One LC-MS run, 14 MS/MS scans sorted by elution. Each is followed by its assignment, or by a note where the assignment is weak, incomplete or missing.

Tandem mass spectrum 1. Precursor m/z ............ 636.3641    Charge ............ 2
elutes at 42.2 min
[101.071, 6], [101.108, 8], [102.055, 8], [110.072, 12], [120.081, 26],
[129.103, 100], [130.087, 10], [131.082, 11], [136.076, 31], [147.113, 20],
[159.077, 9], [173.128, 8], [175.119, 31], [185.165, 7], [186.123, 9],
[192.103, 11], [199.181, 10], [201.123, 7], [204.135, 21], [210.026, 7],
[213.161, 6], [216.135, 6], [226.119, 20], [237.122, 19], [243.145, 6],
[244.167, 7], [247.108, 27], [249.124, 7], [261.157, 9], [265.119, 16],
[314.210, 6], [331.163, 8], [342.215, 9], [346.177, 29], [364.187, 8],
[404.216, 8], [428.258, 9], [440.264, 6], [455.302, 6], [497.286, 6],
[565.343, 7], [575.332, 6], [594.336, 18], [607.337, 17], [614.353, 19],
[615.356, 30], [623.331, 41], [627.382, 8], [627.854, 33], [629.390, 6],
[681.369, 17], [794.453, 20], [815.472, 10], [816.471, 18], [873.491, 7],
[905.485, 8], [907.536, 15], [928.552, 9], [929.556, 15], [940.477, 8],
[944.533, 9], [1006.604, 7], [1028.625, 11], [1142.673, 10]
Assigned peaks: 101.108 K immonium; 110.072 H immonium; 129.103 y1-H2O; 130.087 y1-NH3; 136.076 Y immonium; 147.113 y1; 237.122 a2; 243.145 y2-H2O; 247.108 b2-H2O; 261.157 y2; 265.119 b2; 314.210 int. TVL; 342.215 y3-H2O; 346.177 b3-H2O; 364.187 b3; 497.286 y4; 594.336 y5; 681.369 y6; 794.453 y7; 907.536 y8; 1006.604 y9
Best hit: YTVLISPHVNK selected as M+1
Est. probability: 0.99
Calculated monoisotopic mass: 1269.7081 Da
Share of listed intensity explained: 43%
Bond coverage: 8 of 10
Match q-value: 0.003
Precursor neutral mass: 1270.714 Da (M+1 peak)

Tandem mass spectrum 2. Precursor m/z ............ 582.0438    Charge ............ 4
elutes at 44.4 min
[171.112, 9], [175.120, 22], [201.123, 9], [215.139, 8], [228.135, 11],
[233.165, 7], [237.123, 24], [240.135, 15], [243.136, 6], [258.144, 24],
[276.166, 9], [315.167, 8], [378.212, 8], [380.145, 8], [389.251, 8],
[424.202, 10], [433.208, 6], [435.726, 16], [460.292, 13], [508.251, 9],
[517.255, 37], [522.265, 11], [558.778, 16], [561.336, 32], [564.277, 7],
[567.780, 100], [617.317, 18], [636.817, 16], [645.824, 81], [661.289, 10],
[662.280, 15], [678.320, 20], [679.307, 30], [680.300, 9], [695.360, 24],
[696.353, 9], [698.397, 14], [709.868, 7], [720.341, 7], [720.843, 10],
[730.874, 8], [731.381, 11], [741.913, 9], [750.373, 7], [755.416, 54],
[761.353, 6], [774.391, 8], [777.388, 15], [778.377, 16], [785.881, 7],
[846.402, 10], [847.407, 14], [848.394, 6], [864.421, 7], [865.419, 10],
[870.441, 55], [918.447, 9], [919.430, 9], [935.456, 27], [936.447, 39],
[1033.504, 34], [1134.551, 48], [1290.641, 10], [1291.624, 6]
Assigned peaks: 171.112 int. AV; 175.120 y1; 201.123 int. VT; 215.139 int. LT; 228.135 int. AVG; 240.135 int. VSA-H2O; 258.144 int. VSA; 276.166 y2; 315.167 int. SAVG; 378.212 y7(2+); 380.145 int. TYD; 389.251 y3; 424.202 b8-H2O(2+); 433.208 b8(2+); 435.726 y8(2+); 460.292 y4; 508.251 y9-H2O(2+); 517.255 y9(2+); 558.778 y10-H2O(2+); 561.336 y5; 564.277 b5; 567.780 y10(2+); 617.317 y11(2+); 636.817 y12-H2O(2+); 645.824 y12(2+); 661.289 b6-H2O; 662.280 b6-NH3; 679.307 b6; 695.360 y13(2+); 698.397 y6; 730.874 y14(2+); 731.381 y14(2+) isotope; 755.416 y7; 761.353 b7-NH3; 774.391 y15(2+); 778.377 b7; 785.881 b15(2+); 847.407 b8-H2O; 848.394 b8-NH3; 865.419 b8; 870.441 y8; 918.447 b9-H2O; 919.430 b9-NH3; 936.447 b9; 1033.504 y9; 1134.551 y10; 1290.641 y12
Best hit: KYSQGN[Deamidated]VSAVGVTYDGHTALTR
Est. probability: 0.75
Alternative assignments: KYSQ[Deamidated]GNVSAVGVTYDGHTALTR (0.20)
The peaks do not settle the modification site.
Precursor neutral mass: 2324.146 Da

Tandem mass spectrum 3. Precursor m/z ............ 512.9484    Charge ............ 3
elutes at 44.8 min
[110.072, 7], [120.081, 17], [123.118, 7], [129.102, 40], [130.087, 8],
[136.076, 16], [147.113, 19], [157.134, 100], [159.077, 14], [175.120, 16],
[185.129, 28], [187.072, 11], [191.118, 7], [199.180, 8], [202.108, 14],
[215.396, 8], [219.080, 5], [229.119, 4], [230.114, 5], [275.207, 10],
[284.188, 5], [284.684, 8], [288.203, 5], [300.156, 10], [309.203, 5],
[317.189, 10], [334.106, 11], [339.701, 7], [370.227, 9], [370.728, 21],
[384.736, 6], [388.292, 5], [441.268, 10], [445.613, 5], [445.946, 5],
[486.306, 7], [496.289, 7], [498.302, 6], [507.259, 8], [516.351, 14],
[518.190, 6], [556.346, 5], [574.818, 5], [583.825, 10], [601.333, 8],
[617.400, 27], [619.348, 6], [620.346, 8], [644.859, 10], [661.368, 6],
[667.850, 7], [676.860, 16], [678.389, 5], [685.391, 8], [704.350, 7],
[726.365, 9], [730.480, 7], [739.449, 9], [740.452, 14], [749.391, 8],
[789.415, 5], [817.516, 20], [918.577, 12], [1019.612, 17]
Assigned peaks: 129.102 y1-H2O; 130.087 y1-NH3; 147.113 y1; 157.134 a2; 185.129 b2; 230.114 int. TGA; 275.207 y2; 300.156 b3; 309.203 y6(2+); 388.292 y3; 516.351 y5; 617.400 y6; 730.480 y7; 817.516 y8
Best hit: ALDAMTNSITGALKK selected as M+3
Est. probability: 0.55
Alternative assignments: ALDAMTN[Deamidated]SITGALKK selected as M+2 (0.35)
Either deamidation, or the instrument picked a heavier isotope.
Precursor neutral mass: 1535.823 Da (M+3 peak)

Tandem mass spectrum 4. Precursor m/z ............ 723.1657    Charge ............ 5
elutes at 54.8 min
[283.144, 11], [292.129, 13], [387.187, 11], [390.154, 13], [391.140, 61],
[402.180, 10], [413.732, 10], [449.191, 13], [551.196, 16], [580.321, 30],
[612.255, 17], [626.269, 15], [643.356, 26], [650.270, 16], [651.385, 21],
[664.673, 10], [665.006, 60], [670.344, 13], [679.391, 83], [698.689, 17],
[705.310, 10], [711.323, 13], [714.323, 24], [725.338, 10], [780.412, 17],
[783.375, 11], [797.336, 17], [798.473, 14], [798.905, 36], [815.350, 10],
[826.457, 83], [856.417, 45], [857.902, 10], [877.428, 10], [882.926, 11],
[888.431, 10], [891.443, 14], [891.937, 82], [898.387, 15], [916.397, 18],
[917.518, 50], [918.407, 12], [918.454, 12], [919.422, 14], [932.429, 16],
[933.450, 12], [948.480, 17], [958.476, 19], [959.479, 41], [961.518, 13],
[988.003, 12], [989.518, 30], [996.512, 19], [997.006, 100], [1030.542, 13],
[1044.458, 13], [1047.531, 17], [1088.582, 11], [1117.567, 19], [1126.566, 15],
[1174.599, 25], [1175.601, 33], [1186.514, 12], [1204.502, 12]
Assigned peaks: 292.129 int. YQ; 402.180 int. GWSA; 413.732 b8(2+); 580.321 b6; 643.356 y6; 665.006 y19(3+); 679.391 b7; 698.689 y20(3+); 780.412 y7; 798.905 y15(2+); 826.457 b8; 856.417 y16(2+); 882.926 y17-H2O(2+); 891.937 y17(2+); 948.480 y18(2+); 988.003 y19-H2O(2+); 989.518 b9; 997.006 y19(2+); 1047.531 y20(2+); 1126.566 y22(2+); 1174.599 b11; 1175.601 b11 isotope
Best hit: RTPPAGVFYQGWSATPIAN[Deamidated]GSLGHDIHHPRGDAK
Est. probability: 0.98
Calculated monoisotopic mass: 3610.7818 Da
Share of listed intensity explained: 53%
Bond coverage: 14 of 33
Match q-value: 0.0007
Precursor neutral mass: 3610.792 Da

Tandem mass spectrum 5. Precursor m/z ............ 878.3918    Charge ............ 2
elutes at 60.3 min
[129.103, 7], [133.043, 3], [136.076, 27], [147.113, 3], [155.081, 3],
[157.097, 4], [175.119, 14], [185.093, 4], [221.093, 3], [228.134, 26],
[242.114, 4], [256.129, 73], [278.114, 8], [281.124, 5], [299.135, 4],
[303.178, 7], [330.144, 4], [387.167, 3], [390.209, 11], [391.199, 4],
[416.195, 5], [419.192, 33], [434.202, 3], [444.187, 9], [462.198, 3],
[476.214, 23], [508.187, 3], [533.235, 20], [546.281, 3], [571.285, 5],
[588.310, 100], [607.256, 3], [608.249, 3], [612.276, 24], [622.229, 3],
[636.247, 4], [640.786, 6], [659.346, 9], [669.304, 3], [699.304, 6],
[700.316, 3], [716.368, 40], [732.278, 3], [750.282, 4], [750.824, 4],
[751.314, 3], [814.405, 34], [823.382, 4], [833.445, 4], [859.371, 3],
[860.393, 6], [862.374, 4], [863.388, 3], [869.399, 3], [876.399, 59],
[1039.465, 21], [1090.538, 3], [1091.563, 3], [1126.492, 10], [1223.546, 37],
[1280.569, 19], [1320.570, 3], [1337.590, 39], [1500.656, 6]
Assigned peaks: 133.043 C(cam) immonium; 136.076 Y immonium; 155.081 int. GP; 157.097 int. PS-CO; 175.119 y1; 185.093 int. PS; 221.093 int. YG; 228.134 a3; 242.114 int. GPS; 256.129 b3; 278.114 int. YGG; 299.135 int. GGPS; 303.178 y2; 390.209 y3; 391.199 a4; 419.192 b4; 476.214 b5; 508.187 int. PSYC[Carbamidomethyl]; 533.235 b6; 571.285 y5-NH3; 588.310 y5; 612.276 y11(2+); 636.247 int. PSYC[Carbamidomethyl]GA; 640.786 y12(2+); 659.346 y6; 669.304 y13(2+); 699.304 b8-H2O; 716.368 y7; 750.824 y14(2+); 859.371 y8-NH3; 862.374 b9-H2O; 876.399 y8; 1039.465 y9; 1126.492 y10; 1223.546 y11; 1280.569 y12; 1320.570 y13-NH3; 1337.590 y13; 1500.656 y14
Best hit: [Formyl]-GGLYGGPSYC[Carbamidomethyl]GAPTSQR
Est. probability: 0.85
Alternative assignments: none of these (0.15)
Calculated monoisotopic mass: 1754.7682 Da
Share of listed intensity explained: 84%
Bond coverage: 13 of 16
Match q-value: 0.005
Precursor neutral mass: 1754.769 Da

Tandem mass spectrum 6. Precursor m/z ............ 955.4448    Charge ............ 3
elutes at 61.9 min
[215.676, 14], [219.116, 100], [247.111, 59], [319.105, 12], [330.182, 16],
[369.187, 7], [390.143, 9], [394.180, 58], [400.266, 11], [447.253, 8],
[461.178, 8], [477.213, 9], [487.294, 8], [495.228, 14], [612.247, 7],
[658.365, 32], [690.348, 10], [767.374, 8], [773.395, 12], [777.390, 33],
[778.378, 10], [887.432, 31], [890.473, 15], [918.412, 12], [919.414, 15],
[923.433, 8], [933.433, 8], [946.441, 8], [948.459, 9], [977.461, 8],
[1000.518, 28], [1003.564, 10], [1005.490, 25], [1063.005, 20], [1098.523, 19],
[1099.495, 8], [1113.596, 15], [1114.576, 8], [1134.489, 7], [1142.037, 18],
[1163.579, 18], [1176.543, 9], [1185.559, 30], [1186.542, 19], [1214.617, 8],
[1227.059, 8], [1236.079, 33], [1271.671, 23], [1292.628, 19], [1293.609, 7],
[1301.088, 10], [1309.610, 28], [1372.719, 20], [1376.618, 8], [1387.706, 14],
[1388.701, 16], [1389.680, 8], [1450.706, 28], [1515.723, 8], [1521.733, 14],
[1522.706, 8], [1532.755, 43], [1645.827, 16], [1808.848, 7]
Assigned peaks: 219.116 a2; 247.111 b2; 319.105 int. C[Carbamidomethyl]TG; 330.182 b3-CH4SO; 394.180 b3; 400.266 y3; 477.213 b4-H2O; 487.294 y4; 495.228 b4; 658.365 y6; 773.395 y7; 887.432 y8; 948.459 y17(2+); 1000.518 y9; 1005.490 y19(2+); 1063.005 y20(2+); 1098.523 y21(2+); 1113.596 y10; 1142.037 y22(2+); 1176.543 y23-H2O(2+); 1185.559 y23(2+); 1227.059 y24-H2O(2+); 1236.079 y24(2+); 1271.671 y12; 1301.088 y25-NH3(2+); 1309.610 y25(2+); 1372.719 y13; 1515.723 y14-NH3; 1532.755 y14; 1645.827 y15
Best hit: M[Oxidation]VFTSSADGGSYIC[Carbamidomethyl]TGTLLNN[Deamidated]GNSPKR
Est. probability: 0.98
Calculated monoisotopic mass: 2863.3117 Da
Share of listed intensity explained: 65%
Bond coverage: 19 of 26
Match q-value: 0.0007
Precursor neutral mass: 2863.313 Da

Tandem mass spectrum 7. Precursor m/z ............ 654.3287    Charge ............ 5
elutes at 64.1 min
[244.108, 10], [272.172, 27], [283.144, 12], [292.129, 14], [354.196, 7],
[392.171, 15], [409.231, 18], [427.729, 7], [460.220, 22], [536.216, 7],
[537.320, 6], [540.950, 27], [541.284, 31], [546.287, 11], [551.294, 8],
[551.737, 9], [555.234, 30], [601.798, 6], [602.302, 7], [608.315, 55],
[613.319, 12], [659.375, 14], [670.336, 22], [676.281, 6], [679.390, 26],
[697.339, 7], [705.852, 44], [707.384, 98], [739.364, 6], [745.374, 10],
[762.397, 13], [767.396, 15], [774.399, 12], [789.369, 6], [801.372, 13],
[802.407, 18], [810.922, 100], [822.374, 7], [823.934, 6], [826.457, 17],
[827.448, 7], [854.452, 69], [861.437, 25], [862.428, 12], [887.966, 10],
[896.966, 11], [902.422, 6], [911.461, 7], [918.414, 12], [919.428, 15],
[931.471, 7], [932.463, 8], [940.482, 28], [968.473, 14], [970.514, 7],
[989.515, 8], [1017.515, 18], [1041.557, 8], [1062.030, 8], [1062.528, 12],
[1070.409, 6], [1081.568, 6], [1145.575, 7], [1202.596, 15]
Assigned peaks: 244.108 int. GW; 272.172 y2; 292.129 int. YQ; 354.196 b7(2+); 409.231 y3; 427.729 b8(2+); 540.950 y15(3+); 541.284 y9(2+); 546.287 y4; 551.294 b5; 601.798 b11(2+); 602.302 b11(2+) isotope; 608.315 b6; 613.319 y11(2+); 659.375 y5; 670.336 y12(2+); 679.390 a7; 697.339 y13-NH3(2+); 705.852 y13(2+); 707.384 b7; 762.397 y14(2+); 774.399 y6; 802.407 y15-NH3(2+); 810.922 y15(2+); 826.457 a8; 854.452 b8; 861.437 y16(2+); 887.966 y17-H2O(2+); 896.966 y17(2+); 911.461 y7; 931.471 y18-H2O(2+); 940.482 y18(2+); 968.473 y8; 989.515 a9; 1017.515 b9; 1062.030 y20(2+); 1062.528 y20(2+) isotope; 1081.568 y9; 1145.575 b10; 1202.596 b11
Best hit: [Formyl]-RTPPAGVFYQGWSATPIANGSLGHDIHHPR
Est. probability: 0.75
Alternative assignments: none of these (0.25)
Precursor neutral mass: 3266.607 Da

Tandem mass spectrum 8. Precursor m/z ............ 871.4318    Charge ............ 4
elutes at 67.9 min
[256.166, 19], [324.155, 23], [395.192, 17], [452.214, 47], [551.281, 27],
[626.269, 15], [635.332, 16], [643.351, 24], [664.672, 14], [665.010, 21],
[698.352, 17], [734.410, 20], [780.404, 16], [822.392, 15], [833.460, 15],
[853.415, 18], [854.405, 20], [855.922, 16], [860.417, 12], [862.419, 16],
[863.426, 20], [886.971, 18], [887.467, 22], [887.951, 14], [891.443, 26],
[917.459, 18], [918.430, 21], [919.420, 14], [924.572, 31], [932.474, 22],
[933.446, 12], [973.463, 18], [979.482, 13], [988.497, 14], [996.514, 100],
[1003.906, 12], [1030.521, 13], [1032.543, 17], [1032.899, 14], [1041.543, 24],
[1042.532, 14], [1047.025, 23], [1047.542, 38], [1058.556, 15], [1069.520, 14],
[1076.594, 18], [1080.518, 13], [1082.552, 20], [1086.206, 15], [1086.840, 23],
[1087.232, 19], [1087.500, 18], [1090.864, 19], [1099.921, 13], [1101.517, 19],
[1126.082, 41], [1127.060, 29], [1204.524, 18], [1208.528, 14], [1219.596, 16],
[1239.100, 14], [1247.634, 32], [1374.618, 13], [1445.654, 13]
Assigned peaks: 324.155 b3; 395.192 b4; 452.214 b5; 551.281 b6; 643.351 y6; 664.672 y19(3+); 665.010 y19(3+) isotope; 698.352 b7; 780.404 y7; 855.922 y16(2+); 891.443 y17(2+); 917.459 y8; 996.514 y19(2+); 1047.025 y20(2+); 1082.552 y21(2+); 1086.206 y31(3+); 1126.082 y22(2+); 1239.100 y24-NH3(2+); 1247.634 y24(2+)
Best hit: [Formyl]-TPPAGVFYQGWSATPIANGSLGHDIHHPRGDAK
Est. probability: 0.90
Calculated monoisotopic mass: 3481.6916 Da
Share of listed intensity explained: 39%
Bond coverage: 16 of 32
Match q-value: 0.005
Precursor neutral mass: 3481.698 Da

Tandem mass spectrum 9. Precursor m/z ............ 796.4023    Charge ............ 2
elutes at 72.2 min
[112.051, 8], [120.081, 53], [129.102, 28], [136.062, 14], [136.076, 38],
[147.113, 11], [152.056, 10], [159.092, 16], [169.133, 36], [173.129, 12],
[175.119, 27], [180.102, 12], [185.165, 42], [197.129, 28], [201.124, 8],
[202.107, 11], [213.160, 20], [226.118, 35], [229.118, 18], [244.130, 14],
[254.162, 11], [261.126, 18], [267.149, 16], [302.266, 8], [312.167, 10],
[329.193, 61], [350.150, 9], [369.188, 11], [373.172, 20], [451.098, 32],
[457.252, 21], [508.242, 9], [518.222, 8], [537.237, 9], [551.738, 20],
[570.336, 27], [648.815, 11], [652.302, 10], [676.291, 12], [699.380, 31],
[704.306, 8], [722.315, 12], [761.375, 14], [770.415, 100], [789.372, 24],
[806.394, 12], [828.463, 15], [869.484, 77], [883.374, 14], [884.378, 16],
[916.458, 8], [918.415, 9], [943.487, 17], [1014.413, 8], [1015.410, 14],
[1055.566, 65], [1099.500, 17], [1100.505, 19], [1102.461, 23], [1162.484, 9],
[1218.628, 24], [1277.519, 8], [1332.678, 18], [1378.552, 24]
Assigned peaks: 136.076 Y immonium; 159.092 W immonium; 175.119 y1; 201.124 int. VE-CO; 226.118 b3-H2O; 229.118 int. VE; 244.130 b3; 312.167 y3-NH3; 329.193 y3; 350.150 int. YW; 373.172 b4; 457.252 y4; 518.222 b5-H2O; 570.336 y5; 699.380 y6; 704.306 b6-H2O; 722.315 b6; 770.415 y7; 869.484 y8; 1055.566 y9; 1218.628 y10
Best hit: GSVEYWVAEIQPGR selected as M+1
Est. probability: 0.99
Calculated monoisotopic mass: 1589.7838 Da
Share of listed intensity explained: 47%
Bond coverage: 10 of 13
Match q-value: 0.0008
Precursor neutral mass: 1590.790 Da (M+1 peak)

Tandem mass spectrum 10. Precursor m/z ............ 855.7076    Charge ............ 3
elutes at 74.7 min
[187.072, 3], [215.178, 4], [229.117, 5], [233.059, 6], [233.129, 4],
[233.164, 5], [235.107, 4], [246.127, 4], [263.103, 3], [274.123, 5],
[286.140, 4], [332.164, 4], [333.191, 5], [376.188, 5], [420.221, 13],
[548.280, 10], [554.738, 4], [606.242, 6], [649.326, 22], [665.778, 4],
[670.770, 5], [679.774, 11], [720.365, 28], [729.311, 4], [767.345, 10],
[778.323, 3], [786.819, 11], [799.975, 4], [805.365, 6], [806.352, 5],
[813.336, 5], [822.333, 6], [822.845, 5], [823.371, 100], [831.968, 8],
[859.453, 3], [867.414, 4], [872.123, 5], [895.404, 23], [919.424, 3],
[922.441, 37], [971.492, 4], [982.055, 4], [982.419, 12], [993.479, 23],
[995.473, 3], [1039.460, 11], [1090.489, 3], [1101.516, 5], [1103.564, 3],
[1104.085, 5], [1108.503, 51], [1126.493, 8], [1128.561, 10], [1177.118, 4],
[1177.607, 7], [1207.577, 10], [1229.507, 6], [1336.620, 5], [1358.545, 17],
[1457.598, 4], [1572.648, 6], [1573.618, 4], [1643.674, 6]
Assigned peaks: 187.072 int. DA; 229.117 int. EV; 233.059 int. CE; 274.123 b3-H2O; 286.140 int. VDA; 333.191 y3; 420.221 y4; 548.280 y5; 554.738 b12-H2O(2+); 606.242 b13-H2O(2+); 649.326 y6; 670.770 b14-H2O(2+); 679.774 b14(2+); 720.365 y7; 729.311 b15(2+); 767.345 b7; 786.819 b16(2+); 805.365 y8-H2O; 806.352 b8-H2O; 813.336 b17-H2O(2+); 822.333 b17(2+); 823.371 y8; 867.414 a9; 895.404 b9; 922.441 y9; 993.479 y10; 1039.460 b11; 1090.489 y11-H2O; 1108.503 y11; 1126.493 b12; 1207.577 y12; 1229.507 b13; 1336.620 y13; 1358.545 b14; 1457.598 b15; 1572.648 b16; 1643.674 b17
Best hit: AGYRDGFGASGSCEVDAVCATQSGTR
Est. probability: 0.99
Calculated monoisotopic mass: 2564.1020 Da
Share of listed intensity explained: 79%
Bond coverage: 15 of 25
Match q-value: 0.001
Precursor neutral mass: 2564.101 Da

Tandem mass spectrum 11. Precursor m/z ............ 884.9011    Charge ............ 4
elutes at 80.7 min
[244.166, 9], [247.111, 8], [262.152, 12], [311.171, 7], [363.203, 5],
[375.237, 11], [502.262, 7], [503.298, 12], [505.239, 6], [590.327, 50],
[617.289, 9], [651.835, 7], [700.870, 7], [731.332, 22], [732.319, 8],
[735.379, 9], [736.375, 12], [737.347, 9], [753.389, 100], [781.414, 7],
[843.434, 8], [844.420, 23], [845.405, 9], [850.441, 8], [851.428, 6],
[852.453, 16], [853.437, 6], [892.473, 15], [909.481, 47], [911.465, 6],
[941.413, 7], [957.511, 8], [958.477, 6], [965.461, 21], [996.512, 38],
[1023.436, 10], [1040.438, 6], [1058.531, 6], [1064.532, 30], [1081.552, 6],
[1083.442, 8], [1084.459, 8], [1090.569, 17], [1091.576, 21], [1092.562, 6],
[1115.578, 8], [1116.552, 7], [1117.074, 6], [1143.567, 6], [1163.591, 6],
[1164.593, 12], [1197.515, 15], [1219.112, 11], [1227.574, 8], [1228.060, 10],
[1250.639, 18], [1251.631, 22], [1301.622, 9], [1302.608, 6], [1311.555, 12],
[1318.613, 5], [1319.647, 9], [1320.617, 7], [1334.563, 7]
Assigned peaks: 262.152 y2; 375.237 y3; 503.298 y4; 505.239 b6; 590.327 y5; 735.379 y6-H2O; 736.375 y6-NH3; 753.389 y6; 852.453 y7; 909.481 y8; 941.413 b19(2+); 996.512 y9; 1083.442 b12; 1143.567 y10; 1197.515 b23(2+); 1227.574 y21(2+); 1334.563 b26-NH3(2+)
Best hit: GGLYGGPSYCGAPTSQRNDYFSDFSGVYSQISR
Est. probability: 0.90
Calculated monoisotopic mass: 3535.5739 Da
Share of listed intensity explained: 43%
Bond coverage: 12 of 32
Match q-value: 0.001
Precursor neutral mass: 3535.575 Da

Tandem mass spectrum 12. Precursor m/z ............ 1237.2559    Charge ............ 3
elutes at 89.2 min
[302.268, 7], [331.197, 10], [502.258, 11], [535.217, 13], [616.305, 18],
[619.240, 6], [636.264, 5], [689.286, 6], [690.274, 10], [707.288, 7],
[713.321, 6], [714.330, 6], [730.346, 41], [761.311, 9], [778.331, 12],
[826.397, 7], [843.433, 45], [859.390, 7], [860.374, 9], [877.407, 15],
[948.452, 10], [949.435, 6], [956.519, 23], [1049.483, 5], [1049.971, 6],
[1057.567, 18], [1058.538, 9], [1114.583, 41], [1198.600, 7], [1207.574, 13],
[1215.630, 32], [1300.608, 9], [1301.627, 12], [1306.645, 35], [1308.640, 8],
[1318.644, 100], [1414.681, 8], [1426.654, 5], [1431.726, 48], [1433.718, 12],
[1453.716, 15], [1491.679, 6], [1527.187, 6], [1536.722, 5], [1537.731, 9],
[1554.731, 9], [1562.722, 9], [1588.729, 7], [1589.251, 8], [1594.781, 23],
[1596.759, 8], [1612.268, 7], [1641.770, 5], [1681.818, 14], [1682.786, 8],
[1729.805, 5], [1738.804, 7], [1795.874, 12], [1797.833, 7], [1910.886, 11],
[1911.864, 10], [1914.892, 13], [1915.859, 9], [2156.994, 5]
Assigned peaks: 331.197 y3; 502.258 y5; 535.217 b5; 616.305 y6; 619.240 b6-NH3; 636.264 b6; 689.286 b7-H2O; 690.274 b7-NH3; 707.288 b7; 713.321 y7-NH3; 730.346 y7; 761.311 b8-NH3; 778.331 b8; 826.397 y8-NH3; 843.433 y8; 859.390 b9-H2O; 860.374 b9-NH3; 877.407 b9; 948.452 b10; 949.435 b19-NH3(2+); 956.519 y9; 1049.483 b22-H2O(2+); 1049.971 b22-NH3(2+); 1057.567 y10; 1058.538 b11-H2O; 1114.583 y11; 1198.600 y12-NH3; 1207.574 b12; 1215.630 y12; 1300.608 y13-H2O; 1301.627 y13-NH3; 1306.645 b13; 1318.644 y13; 1414.681 y14-NH3; 1431.726 y14; 1453.716 b14; 1536.722 b15-H2O; 1537.731 y31(2+); 1554.731 b15; 1594.781 y15; 1641.770 b16; 1681.818 y16; 1729.805 y35-NH3(2+); 1795.874 y18; 1910.886 y19; 1914.892 b19
Best hit: AYDNATAAVAKMVFTSSADGGSYICTGTLLNNGNSPK
Est. probability: 0.99
Calculated monoisotopic mass: 3708.7400 Da
Share of listed intensity explained: 85%
Bond coverage: 26 of 36
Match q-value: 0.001
Precursor neutral mass: 3708.746 Da

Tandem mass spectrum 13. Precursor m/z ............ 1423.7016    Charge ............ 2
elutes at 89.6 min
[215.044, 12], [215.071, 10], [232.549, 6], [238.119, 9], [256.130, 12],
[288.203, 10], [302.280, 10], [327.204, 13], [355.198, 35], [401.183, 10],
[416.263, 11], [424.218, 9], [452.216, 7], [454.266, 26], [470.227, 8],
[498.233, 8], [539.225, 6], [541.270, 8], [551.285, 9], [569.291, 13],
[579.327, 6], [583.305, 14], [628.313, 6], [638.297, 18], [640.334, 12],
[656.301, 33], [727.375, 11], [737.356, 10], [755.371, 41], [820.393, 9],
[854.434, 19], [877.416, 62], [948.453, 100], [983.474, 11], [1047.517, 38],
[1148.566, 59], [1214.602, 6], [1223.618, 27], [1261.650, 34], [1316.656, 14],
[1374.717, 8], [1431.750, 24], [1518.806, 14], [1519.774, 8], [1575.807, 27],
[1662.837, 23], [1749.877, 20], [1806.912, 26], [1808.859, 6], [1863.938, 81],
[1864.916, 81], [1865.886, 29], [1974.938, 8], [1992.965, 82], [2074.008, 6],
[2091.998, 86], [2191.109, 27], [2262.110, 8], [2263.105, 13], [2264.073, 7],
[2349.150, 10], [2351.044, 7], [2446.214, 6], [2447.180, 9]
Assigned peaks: 238.119 int. PSA-H2O; 256.130 int. PSA; 288.203 y2; 355.198 int. PSAV; 401.183 b3; 416.263 y3; 454.266 int. PSAVV; 498.233 b4; 579.327 y4; 583.305 int. PSAVVE; 638.297 b6-H2O; 656.301 b6; 727.375 a7; 737.356 b7-H2O; 755.371 b7; 820.393 y7; 854.434 b8; 877.416 y8; 948.453 y9; 983.474 b9; 1047.517 y10; 1148.566 y11; 1214.602 y26-H2O(2+); 1223.618 y26(2+); 1261.650 y12; 1316.656 y27(2+); 1374.717 y13; 1431.750 y14; 1518.806 y15; 1575.807 y16; 1662.837 y17; 1749.877 y18; 1806.912 y19; 1863.938 y20; 1974.938 y21-H2O; 1992.965 y21; 2074.008 y22-H2O; 2091.998 y22; 2191.109 y23; 2262.110 y24; 2263.105 y24 isotope; 2349.150 y25; 2446.214 y26
Best hit: VDWPSAVVEGGSSGSGLLTVAGD[Dehydrated]GSYQLR
Est. probability: 0.65
Alternative assignments: VDWPSAVVEGGSSGSGLLTVAGDGS[Dehydrated]YQLR (0.20)
The peaks do not settle the modification site.
Precursor neutral mass: 2845.389 Da

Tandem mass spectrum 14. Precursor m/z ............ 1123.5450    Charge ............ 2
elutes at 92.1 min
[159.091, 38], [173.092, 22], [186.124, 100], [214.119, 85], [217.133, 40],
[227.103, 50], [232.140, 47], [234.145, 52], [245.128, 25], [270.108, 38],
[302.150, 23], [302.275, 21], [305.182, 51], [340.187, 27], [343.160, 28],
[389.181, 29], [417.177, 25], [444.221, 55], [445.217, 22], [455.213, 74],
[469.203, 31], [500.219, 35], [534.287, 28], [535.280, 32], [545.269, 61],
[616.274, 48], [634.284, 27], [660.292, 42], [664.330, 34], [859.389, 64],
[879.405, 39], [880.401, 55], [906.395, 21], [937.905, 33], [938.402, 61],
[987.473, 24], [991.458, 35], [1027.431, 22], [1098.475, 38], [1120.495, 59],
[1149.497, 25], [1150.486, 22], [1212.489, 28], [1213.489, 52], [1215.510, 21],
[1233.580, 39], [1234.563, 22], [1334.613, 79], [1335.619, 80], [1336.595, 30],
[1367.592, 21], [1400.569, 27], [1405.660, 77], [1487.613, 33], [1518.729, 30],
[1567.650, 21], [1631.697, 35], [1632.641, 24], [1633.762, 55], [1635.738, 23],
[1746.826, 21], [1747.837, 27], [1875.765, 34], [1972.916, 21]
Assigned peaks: 159.091 W immonium; 173.092 b2; 232.140 y2; 270.108 int. PDG; 340.187 int. PEI; 444.221 y4; 455.213 int. PEID; 545.269 y5; 660.292 y6; 991.458 y8; 1120.495 y9; 1233.580 y10; 1334.613 y11; 1335.619 y11 isotope; 1405.660 y12; 1518.729 y13; 1633.762 y14; 1746.826 y15; 1747.837 y15 isotope; 1972.916 y17
Best hit: TATPEIDLATLEW[Dioxidation]IDTPDGR
Est. probability: 0.90
Calculated monoisotopic mass: 2245.0750 Da
Share of listed intensity explained: 37%
Bond coverage: 14 of 19
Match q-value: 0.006
Precursor neutral mass: 2245.075 Da

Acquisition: The digesting enzyme was trypsin. MS/MS on Q Exactive HF-X, fragmentation by HCD.